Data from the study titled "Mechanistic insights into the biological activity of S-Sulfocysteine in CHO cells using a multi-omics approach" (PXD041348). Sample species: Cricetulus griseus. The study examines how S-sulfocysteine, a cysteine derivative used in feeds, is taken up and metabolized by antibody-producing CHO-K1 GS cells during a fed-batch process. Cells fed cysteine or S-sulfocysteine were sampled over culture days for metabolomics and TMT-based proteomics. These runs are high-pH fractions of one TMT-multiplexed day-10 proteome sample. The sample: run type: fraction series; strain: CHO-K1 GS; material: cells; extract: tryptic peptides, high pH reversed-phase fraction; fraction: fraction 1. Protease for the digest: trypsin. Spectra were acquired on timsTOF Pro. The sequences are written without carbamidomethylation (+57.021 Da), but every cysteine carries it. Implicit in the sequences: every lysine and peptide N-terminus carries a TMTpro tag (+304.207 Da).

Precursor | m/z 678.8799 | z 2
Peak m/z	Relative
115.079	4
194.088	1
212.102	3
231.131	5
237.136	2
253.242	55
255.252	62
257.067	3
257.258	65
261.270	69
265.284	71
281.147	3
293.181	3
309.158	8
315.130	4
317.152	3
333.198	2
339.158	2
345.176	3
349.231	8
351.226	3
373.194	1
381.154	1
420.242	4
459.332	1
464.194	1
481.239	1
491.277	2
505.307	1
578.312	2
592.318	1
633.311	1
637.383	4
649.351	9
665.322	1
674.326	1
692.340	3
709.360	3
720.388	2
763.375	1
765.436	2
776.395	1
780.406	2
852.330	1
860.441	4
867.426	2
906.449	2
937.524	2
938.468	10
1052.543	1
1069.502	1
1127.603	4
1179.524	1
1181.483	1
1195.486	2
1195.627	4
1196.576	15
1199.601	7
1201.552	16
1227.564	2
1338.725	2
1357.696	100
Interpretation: DATQGEK
ID confidence: good
Other contenders: n/a
Modified residues: only the fixed ones
Chemical formula: C45[13C]14H99N11[15N]4O20
Calculated mass: 1355.7542 Da
Bond coverage: 5 of 6
Organism: Cricetulus griseus
Annotation: y3 637.383, y4 765.436, y6 937.524, b1 420.242, b2 491.277, b3 592.318, b4 720.388, b6 906.449
Probable co-eluting peptide: DASAPGGPPER [z=2] - b3 578.312, b4 649.351, y7 709.360, b7 860.441, y9 867.426, y10 938.468